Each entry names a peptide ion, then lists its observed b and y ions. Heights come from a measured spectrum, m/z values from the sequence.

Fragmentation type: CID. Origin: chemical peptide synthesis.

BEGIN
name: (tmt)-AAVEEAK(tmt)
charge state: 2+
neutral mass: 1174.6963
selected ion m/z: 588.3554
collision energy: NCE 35
         质荷比         相对强度           归属
     301.207           74           b1
     372.244           69           b2
     376.276           70           y1
     402.737            2         y5^2
     438.255           52         y6^2
     447.313          100           y2
     471.313           66           b3
     576.355           78           y3
     600.355           48           b4
     705.398           70           y4
     729.398           65           b5
     800.435           43           b6
     804.466           91           y5
     875.504           81           y6
END

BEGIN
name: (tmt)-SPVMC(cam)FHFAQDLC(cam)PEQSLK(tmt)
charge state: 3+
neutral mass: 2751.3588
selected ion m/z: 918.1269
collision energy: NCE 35
         质荷比         相对强度           归属
     317.202            3           b1
     376.276           39           y1
     414.255            2           b2
     465.777            2         y6^2
     489.360           10           y2
     513.323            7           b3
     544.765           37         b7^2
     545.792           15         y7^2
     576.392           16           y3
     602.334            4         y8^2
     618.299           27         b8^2
     644.364            9           b4
     653.817           27         b9^2
     659.847            3         y9^2
     704.450           14           y4
     717.847           15        b10^2
     723.877            1        y10^2
     759.395            6        y11^2
     775.360          100        b11^2
     804.395           12           b5
     831.902           20        b12^2
     832.929           43        y12^2
     833.493           19           y5
     901.459           14        y13^2
     930.546           73           y6
     951.463           22           b6
     960.444            5        b14^2
     974.993            2        y14^2
    1024.965            4        b15^2
    1055.008            3        y15^2
    1088.522           16           b7
    1090.576           39           y7
    1120.529            4        y16^2
    1132.510            4        b17^2
    1170.063            2        y17^2
    1189.052            3        b18^2
    1203.661           16           y8
    1218.589            6        y18^2
    1235.590            6           b8
    1306.627            4           b9
    1318.687           10           y9
    1434.686            3          b10
    1446.746            4          y10
    1517.783            7          y11
    1549.713            2          b11
    1662.797            5          b12
    1664.852            5          y12
END

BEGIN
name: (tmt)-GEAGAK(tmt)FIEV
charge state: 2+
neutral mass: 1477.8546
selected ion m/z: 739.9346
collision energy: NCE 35
         质荷比         相对强度           归属
     287.192            1           b1
     416.234           12           b2
     487.271           25           b3
     544.293            3           b4
     560.332           32         b7^2
     615.330            4           b5
     616.874           65         b8^2
     681.395          100         b9^2
     864.539            5           y5
     935.576            3           y6
     972.588            2           b6
     992.598            7           y7
    1063.635           11           y8
    1119.656            1           b7
    1192.677            2           y9
END

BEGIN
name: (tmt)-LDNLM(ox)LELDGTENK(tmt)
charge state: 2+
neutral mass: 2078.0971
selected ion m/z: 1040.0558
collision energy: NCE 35
         质荷比         相对强度           归属
     343.254            2           b1
     376.276            4           y1
     458.281           24           b2
     490.319           10           y2
     572.324            8           b3
     619.361            4           y3
     685.408           12           b4
     720.409            3           y4
     777.430          100           y5
     832.444            7           b5
     892.457           14           y6
     945.528            6           b6
    1005.541           18           y7
    1074.570            8           b7
    1134.584           10           y8
    1187.654            5           b8
    1247.668           10           y9
    1302.681           48           b9
    1359.703            1          b10
    1394.703            5          y10
    1507.787            3          y11
    1589.793            4          b12
    1621.830            9          y12
    1703.836            2          b13
    1736.857            3          y13
END

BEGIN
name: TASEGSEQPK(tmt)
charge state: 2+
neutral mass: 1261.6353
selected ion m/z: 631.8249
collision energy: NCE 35
         质荷比         相对强度           归属
     376.276            4           y1
     389.167            2           b4
     446.188            2           b5
     473.328          100           y2
     502.267            6         y7^2
     533.220            2           b6
     545.783           20         y8^2
     581.301            1         y9^2
     601.387           22           y3
     662.263            9           b7
     730.430            8           y4
     790.321           32           b8
     817.462            5           y5
     874.483           11           y6
     887.374            2           b9
    1003.526            2           y7
    1090.558            2           y8
END

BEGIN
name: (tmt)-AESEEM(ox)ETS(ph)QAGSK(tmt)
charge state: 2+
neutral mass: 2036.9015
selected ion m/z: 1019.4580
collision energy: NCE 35
         质荷比         相对强度           归属
     376.276            4           y1
     430.250            5           b2
     463.308            2           y2
     517.282            3           b3
     520.329            5           y3
     591.366            5           y4
     632.278            1         y9^2
     646.325            6           b4
     719.425           10           y5
     761.321            2        y11^2
     775.367            9           b5
     804.837            1        y12^2
     869.358            3        y13^2
     886.423           14           y6
     922.403           10           b6
     987.471          100           y7
    1051.445            4           b7
    1152.493            3           b8
    1263.549            3           y9
    1518.587            2          b11
END

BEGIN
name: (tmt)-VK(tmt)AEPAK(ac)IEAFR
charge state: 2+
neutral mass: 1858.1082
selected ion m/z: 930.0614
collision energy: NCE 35
         质荷比         相对强度           归属
     322.187            1           y2
     329.239            5           b1
     393.224           17           y3
     522.267            4           y4
     527.837            4         b6^2
     612.889           38         b7^2
     635.351            7           y5
     669.431           17         b8^2
     686.497           29           b2
     733.953           29         b9^2
     757.534           21           b3
     765.946           34        y11^2
     769.471           21        b10^2
     805.457            7           y6
     843.006           14        b11^2
     876.494            4           y7
     886.576           84           b4
     973.547          100           y8
     983.629            2           b5
    1054.666            9           b6
    1102.589           17           y9
    1173.626           33          y10
    1224.772           15           b7
    1337.856           10           b8
    1466.898           23           b9
    1530.884           22          y11
    1537.935            5          b10
    1685.004           14          b11
END

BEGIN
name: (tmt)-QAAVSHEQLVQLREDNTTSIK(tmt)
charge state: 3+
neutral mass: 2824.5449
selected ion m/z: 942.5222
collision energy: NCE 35
         质荷比         相对强度           归属
     358.229           15           b1
     376.276           20           y1
     412.235            2         b6^2
     429.266           16           b2
     476.756            7         b7^2
     489.360            7           y2
     500.303           26           b3
     540.785           19         b8^2
     576.392            9           y3
     597.327           13         b9^2
     599.371           25           b4
     646.854            9         y9^2
     677.440            9           y4
     686.403           16           b5
     703.396            7        y10^2
     710.891            9        b11^2
     767.425           12        y11^2
     778.487            8           y5
     816.960            9        y12^2
     823.462           11           b6
     845.484            9        b13^2
     873.502            4        y13^2
     892.530           56           y6
     910.005           36        b14^2
     952.505           11           b7
     967.518          100        b15^2
    1002.052           15        y15^2
    1007.557            9           y7
    1024.540            7        b16^2
    1070.582           24        y16^2
    1075.064            3        b17^2
    1080.564            6           b8
    1114.098           60        y17^2
    1125.587            4        b18^2
    1136.600            9           y8
    1163.632           28        y18^2
    1169.103            9        b19^2
    1193.648            6           b9
    1199.150           31        y19^2
    1225.646           22        b20^2
    1234.669           58        y20^2
    1292.716            9          b10
    1405.785            2          y10
    1420.775            3          b11
    1533.843            4          y11
    1632.912            2          y12
END

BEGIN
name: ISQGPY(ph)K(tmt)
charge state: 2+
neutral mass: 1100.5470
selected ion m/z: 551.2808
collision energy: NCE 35
         质荷比         相对强度           归属
     201.123            2           b2
     329.182            6           b3
     376.276            8           y1
     386.203           19           b4
     387.193           46         y4^2
     451.223           83         y5^2
     483.256            2           b5
     494.739           37         y6^2
     619.305            3           y2
     716.358           56           y3
     726.286            3           b6
     773.380          100           y4
END

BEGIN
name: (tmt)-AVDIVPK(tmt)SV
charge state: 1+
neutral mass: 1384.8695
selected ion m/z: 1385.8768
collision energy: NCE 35
         质荷比         相对强度           归属
     400.276            1           b2
     515.303           27           b3
     562.376            1           y3
     628.387           22           b4
     659.429          100           y4
     727.455           43           b5
     758.497           11           y5
     824.508            2           b6
     871.581           21           y6
     986.608            8           y7
    1085.677            6           y8
    1181.766           22           b7
    1268.798           13           b8
END

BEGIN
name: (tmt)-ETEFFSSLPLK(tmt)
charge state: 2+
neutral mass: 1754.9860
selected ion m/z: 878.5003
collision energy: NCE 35
         质荷比         相对强度           归属
     359.213           11           b1
     376.276           62           y1
     460.260            8           b2
     489.360           13           y2
     584.352            7         y8^2
     586.413          100           y3
     589.303           27           b3
     648.874            9         y9^2
     699.497           19           y4
     736.371           33           b4
     786.529           20           y5
     883.440           12           b5
     970.472           16           b6
    1020.629           18           y7
    1057.504           23           b7
    1167.698           21           y8
    1170.588           32           b8
    1267.641            3           b9
    1296.740            6           y9
    1380.725           10          b10
    1397.788           12          y10
END

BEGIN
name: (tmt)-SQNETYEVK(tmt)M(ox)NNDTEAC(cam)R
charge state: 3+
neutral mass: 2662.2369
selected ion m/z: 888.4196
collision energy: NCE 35
         质荷比         相对强度           归属
     406.187           20           y3
     636.277          100           y5
     769.417           40         b9^2
     791.879           40        y11^2
     856.401           40        y12^2
    1014.491           80        b13^2
    1081.500           40           b7
    1129.536           40        b15^2
    1245.070           20        b17^2
END